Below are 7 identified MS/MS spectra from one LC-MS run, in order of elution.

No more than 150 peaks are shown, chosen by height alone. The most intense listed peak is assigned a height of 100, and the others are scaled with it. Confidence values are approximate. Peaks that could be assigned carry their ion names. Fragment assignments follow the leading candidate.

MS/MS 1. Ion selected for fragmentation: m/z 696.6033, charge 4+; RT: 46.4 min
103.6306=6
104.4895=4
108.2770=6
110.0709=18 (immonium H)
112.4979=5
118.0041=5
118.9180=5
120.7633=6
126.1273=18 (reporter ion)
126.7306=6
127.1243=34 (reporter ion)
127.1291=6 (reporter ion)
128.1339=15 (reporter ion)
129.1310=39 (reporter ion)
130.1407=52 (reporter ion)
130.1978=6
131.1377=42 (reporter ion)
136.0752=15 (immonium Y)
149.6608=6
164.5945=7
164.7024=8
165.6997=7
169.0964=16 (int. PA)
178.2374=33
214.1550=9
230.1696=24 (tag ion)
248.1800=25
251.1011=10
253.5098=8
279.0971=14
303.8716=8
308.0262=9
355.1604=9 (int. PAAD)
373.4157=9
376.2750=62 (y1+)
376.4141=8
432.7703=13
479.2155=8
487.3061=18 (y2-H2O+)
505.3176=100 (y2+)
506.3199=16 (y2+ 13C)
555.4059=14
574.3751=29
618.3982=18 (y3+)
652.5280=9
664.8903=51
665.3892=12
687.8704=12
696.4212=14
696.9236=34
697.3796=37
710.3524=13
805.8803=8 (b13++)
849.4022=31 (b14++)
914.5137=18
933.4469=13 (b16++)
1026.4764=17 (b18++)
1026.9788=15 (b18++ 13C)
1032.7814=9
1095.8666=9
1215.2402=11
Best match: (tmt)-YDSNVSGHSSFVTSPAADNIEK(tmt)
How sure: 0.90
Mods: a TMT 6/10/11-plex tag on the N-terminus and a TMT 6/10/11-plex tag on K22
Elemental formula: C115[13C]8H189N29[15N]2O42
Calculated mass: 2782.3815 Da
Precursor error: +0.9 ppm
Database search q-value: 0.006

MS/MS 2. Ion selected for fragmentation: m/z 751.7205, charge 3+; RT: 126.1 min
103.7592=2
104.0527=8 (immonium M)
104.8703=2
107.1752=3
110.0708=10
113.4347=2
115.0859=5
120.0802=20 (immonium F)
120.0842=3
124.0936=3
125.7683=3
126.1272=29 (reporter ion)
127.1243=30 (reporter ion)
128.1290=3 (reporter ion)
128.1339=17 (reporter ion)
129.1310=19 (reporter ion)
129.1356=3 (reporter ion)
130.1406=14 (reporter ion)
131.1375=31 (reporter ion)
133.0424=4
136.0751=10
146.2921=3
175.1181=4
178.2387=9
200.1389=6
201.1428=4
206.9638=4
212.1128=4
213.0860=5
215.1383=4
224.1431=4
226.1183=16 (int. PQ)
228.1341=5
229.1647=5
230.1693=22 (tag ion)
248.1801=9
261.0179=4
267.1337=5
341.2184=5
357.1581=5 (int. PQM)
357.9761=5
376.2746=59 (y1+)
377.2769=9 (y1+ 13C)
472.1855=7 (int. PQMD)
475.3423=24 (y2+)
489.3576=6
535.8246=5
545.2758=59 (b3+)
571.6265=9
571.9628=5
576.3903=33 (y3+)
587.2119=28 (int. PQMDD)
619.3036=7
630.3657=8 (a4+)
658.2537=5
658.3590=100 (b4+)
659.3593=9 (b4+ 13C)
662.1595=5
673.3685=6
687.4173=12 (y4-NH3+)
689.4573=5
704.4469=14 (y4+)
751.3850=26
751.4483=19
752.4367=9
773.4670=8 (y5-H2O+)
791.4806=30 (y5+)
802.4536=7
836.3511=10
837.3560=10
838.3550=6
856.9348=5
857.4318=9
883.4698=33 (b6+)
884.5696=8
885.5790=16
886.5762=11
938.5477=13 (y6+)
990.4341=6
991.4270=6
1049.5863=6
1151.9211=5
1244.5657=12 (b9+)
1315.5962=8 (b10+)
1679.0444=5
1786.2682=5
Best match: (tmt)-AEDIPQMDDAFSQTVK(tmt)
How sure: 0.99
Mods: a TMT 6/10/11-plex tag on the N-terminus and a TMT 6/10/11-plex tag on K16
Elemental formula: C92[13C]8H159N21[15N]2O33S
Calculated mass: 2252.1400 Da
Precursor error: -0.2 ppm
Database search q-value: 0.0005

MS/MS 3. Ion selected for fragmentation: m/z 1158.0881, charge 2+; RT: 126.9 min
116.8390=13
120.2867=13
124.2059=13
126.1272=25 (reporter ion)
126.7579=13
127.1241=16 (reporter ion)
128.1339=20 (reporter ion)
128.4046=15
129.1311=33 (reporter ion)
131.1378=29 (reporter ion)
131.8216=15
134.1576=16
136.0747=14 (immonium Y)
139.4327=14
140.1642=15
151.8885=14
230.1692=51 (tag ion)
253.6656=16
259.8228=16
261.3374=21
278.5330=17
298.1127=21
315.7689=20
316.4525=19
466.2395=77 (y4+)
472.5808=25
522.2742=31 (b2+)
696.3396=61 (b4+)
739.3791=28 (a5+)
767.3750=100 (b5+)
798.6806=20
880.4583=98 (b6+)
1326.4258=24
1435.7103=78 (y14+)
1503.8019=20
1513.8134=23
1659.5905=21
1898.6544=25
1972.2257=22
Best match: (tmt)-YESSALPAGQLTSLSDYAGR
How sure: 0.90
Mods: a TMT 6/10/11-plex tag on the N-terminus
Elemental formula: C98[13C]4H160N25[15N]O35
Calculated mass: 2314.1644 Da
Precursor error: -1.2 ppm
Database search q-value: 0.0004

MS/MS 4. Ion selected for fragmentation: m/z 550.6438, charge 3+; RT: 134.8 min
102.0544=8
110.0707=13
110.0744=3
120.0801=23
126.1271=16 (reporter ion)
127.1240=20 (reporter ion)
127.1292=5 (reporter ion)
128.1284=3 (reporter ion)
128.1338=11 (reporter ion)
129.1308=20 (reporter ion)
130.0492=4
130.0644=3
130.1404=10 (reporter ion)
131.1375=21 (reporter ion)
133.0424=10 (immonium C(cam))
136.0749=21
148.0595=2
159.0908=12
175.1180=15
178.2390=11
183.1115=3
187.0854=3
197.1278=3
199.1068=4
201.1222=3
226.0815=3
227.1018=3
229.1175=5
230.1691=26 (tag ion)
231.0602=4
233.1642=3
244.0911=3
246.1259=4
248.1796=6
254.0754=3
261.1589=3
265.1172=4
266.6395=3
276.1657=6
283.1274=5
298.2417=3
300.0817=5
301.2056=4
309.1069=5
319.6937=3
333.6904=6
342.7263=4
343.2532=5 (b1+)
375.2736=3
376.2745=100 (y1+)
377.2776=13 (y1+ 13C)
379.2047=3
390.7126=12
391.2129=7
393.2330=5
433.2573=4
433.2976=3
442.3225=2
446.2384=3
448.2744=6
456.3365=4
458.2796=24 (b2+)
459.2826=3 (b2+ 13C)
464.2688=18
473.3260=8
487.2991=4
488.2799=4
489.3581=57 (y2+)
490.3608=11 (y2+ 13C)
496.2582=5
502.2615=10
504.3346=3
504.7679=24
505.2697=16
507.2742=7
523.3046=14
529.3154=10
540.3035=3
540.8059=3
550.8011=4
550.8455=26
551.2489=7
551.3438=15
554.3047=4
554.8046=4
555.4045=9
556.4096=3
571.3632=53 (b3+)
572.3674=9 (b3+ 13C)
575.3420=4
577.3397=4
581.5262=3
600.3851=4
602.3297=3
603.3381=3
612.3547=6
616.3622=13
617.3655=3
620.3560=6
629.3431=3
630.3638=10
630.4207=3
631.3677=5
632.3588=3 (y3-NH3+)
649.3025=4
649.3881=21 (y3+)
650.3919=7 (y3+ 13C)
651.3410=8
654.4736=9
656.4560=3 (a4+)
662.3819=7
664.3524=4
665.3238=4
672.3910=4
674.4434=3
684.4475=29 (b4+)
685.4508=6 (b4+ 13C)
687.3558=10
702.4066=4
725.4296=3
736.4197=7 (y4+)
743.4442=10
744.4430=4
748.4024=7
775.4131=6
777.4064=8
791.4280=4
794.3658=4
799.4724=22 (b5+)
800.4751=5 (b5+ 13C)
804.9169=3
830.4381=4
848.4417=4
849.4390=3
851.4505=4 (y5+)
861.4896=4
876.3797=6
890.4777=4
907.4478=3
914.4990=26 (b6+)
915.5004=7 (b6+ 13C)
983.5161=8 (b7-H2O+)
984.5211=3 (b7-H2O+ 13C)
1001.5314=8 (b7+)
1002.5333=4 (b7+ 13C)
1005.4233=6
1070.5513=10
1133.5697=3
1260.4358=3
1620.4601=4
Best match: (tmt)-IDLLDDSC(cam)IK(tmt)
How sure: 0.99
Mods: a TMT 6/10/11-plex tag on the N-terminus, carbamidomethylation on C8 and a TMT 6/10/11-plex tag on K10
Elemental formula: C66[13C]8H126N14[15N]2O23S
Calculated mass: 1648.9112 Da
Precursor error: -1.0 ppm
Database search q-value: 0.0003

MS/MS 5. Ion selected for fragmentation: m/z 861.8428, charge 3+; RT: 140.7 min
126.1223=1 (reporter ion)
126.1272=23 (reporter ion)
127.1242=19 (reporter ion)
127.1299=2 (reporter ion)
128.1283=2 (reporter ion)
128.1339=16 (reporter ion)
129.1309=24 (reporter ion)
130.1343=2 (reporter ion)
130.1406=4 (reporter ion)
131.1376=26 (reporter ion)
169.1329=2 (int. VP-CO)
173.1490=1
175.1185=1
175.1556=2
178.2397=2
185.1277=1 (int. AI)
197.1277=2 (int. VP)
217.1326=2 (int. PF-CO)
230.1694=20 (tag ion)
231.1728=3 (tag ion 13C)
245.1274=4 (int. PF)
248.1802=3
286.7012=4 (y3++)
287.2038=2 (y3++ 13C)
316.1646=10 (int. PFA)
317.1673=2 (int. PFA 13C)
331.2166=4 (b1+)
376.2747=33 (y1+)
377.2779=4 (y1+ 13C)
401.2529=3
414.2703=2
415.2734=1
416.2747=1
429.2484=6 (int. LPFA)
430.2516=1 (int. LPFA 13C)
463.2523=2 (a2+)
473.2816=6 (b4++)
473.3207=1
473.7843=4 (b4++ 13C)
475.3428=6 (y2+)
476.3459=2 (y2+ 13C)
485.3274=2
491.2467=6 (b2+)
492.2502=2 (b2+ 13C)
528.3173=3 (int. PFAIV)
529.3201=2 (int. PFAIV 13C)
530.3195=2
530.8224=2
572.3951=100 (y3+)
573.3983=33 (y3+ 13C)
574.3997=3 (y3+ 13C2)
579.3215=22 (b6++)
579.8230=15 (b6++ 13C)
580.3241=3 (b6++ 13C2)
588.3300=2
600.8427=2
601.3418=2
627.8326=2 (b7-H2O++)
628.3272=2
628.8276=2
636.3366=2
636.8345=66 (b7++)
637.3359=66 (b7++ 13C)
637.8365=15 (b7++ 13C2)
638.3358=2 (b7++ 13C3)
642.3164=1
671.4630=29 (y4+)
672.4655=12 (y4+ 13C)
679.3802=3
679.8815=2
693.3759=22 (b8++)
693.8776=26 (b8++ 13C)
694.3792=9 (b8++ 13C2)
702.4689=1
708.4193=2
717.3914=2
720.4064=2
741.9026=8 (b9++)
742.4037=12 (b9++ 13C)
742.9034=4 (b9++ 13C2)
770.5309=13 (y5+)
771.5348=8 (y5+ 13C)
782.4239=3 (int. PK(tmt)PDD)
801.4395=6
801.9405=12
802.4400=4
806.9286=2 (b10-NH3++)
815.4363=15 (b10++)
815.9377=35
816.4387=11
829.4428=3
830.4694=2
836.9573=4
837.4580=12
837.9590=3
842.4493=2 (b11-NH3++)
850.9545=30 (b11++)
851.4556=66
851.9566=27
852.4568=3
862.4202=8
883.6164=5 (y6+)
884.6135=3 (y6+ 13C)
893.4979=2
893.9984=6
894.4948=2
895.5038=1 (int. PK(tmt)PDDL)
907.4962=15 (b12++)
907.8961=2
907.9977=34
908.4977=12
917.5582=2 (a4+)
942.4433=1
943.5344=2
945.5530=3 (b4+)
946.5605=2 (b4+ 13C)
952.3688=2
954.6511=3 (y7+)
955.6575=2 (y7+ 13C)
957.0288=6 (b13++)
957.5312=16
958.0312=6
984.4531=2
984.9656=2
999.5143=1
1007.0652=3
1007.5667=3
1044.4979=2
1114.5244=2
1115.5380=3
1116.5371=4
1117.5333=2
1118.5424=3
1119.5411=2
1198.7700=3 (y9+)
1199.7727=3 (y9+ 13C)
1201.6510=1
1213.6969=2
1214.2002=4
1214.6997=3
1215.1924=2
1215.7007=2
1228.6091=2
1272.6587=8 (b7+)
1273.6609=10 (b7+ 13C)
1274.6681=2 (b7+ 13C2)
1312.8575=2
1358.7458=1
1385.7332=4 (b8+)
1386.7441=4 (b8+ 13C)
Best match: (tmt)-TC(cam)PK(tmt)PDDLPFAIVVPVK(tmt)
How sure: 0.99
Mods: a TMT 6/10/11-plex tag on the N-terminus, carbamidomethylation on C2, a TMT 6/10/11-plex tag on K4 and a TMT 6/10/11-plex tag on K17
Elemental formula: C112[13C]12H202N23[15N]3O30S
Calculated mass: 2582.5115 Da
Precursor error: -1.9 ppm
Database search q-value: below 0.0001

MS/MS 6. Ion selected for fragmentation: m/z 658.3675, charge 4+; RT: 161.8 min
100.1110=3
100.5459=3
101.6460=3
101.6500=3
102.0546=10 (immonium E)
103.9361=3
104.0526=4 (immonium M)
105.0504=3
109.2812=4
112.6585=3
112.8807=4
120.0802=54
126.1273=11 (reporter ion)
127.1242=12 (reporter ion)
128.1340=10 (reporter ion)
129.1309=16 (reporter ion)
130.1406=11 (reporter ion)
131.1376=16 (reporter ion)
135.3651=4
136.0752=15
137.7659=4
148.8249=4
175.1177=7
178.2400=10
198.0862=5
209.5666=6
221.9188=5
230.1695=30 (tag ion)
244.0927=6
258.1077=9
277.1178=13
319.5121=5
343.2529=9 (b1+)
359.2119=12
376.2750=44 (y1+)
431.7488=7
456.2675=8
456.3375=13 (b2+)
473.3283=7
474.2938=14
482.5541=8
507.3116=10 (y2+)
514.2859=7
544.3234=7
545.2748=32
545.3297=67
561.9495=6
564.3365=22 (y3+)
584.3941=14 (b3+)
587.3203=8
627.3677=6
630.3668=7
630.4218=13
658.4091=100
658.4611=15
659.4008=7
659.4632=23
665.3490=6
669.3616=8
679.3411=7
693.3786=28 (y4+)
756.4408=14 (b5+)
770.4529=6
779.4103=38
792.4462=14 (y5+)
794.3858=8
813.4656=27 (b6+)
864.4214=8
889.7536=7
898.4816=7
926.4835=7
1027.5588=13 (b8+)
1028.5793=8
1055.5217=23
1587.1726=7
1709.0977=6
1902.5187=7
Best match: (tmt)-IIQGDGVDINTLQEIVEGMK(tmt)
How sure: 0.99
Mods: a TMT 6/10/11-plex tag on the N-terminus and a TMT 6/10/11-plex tag on K20
Elemental formula: C109[13C]8H198N26[15N]2O37S
Calculated mass: 2629.4402 Da
Precursor error: +0.2 ppm
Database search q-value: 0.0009

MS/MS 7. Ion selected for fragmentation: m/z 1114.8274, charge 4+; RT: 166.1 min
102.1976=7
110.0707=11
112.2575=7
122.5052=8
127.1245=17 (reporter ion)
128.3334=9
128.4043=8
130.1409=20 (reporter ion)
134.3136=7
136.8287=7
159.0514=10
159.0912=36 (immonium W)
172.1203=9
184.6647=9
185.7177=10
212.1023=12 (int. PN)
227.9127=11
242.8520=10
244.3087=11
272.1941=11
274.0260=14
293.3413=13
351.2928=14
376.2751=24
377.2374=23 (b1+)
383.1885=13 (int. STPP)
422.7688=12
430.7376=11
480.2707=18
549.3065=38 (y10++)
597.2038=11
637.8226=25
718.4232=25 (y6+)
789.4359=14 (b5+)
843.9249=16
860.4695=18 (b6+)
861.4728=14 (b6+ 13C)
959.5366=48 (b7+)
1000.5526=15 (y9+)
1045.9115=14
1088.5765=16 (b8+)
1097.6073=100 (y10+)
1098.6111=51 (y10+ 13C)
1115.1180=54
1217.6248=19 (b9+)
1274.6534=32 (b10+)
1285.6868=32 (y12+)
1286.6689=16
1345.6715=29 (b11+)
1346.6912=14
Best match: (tmt)-FPLSDAVEEGAWTAEVVGQQDSALSLQLSTPPNAPIGLYR
How sure: 0.90
Mods: a TMT 6/10/11-plex tag on the N-terminus
Elemental formula: C197[13C]4H312N49[15N]O64
Calculated mass: 4455.2801 Da
Precursor error: +0.1 ppm
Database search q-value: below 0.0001

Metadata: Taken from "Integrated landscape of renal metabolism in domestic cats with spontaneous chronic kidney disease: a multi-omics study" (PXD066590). Derived from Felis catus. The sample: material: kidney cortex. The protease used was trypsin. Spectra from Orbitrap Fusion Lumos.